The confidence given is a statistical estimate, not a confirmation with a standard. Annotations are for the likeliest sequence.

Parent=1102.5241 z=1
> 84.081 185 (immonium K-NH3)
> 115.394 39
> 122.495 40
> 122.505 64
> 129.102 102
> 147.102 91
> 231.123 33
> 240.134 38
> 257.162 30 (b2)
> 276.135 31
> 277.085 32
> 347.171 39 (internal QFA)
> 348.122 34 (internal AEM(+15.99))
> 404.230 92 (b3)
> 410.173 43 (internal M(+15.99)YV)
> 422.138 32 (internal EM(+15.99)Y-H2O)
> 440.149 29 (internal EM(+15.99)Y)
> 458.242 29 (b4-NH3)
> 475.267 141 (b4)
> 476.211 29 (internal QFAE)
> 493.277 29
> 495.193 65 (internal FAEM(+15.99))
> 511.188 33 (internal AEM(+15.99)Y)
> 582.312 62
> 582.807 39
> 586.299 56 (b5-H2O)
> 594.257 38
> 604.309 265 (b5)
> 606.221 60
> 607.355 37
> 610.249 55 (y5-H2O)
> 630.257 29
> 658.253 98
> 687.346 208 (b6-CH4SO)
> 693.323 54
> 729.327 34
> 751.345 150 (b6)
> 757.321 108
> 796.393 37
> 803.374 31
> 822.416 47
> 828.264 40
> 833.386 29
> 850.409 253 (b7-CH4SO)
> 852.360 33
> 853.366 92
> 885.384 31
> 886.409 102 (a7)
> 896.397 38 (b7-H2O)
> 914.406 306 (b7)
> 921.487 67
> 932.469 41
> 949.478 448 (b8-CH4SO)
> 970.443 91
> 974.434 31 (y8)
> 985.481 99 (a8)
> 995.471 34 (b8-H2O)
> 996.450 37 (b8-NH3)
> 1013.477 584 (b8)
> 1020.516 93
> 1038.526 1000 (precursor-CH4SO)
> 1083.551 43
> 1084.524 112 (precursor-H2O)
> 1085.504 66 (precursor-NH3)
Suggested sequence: KQFAEM(+15.99)YVA - 0.99
Modified residues: oxidation on M6
Formula: C50H75N11O15S
Precursor mass error: +0.3 ppm
Matched intensity: 73%
Backbone bonds with an ion: 8 of 8
Source protein: Elongation factor 2 (EEF2, P13639)
Taxon: Homo sapiens
Order not fixed by the main ion series: none

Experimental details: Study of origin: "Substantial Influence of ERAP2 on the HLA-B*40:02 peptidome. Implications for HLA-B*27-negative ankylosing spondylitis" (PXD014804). Sample organism: Homo sapiens. Protease digestion: not performed. How were the spectra acquired? On Q Exactive, using HCD.